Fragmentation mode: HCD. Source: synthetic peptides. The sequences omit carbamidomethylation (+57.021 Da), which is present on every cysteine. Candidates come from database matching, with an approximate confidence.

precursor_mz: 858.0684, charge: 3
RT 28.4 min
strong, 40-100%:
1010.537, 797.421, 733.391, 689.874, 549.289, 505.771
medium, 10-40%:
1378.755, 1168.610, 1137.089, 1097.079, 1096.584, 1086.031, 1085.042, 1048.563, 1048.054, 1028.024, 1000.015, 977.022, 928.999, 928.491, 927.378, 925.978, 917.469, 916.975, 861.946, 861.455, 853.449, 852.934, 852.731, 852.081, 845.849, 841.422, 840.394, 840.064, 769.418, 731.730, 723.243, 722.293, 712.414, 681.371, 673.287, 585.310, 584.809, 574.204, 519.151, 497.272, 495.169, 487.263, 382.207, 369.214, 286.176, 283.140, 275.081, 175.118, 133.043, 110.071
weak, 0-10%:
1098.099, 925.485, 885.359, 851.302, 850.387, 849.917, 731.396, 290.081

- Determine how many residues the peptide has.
  27 amino acid residues.

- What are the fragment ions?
  y15++ 689.874, y11+ 1010.537, y18++ 797.421, y12++ 549.289, y11++ 505.771, y16++ 733.391, y20-NH3++ isotope 917.469, y19-NH3++ 852.934, y19++ 861.455, y13+ 1168.610, b3+ 275.081, y15+ 1378.755, y20-NH3++ 916.975, y13++ isotope 585.310, y7+ 712.414, y15-NH3++ 681.371, b7+ 723.243, y13++ 584.809, y1+ 175.118, b5+ 519.151, Imm-C(cam) 133.043, y5+ 487.263, int(ASPL) 369.214, y23++ 1085.042, b8+ 851.302, y20++ 925.485, int(CE) 290.081

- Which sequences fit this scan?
  GGCEDGFQQGASPLASPGGSPKGSPAR
Conf.: confident, 99%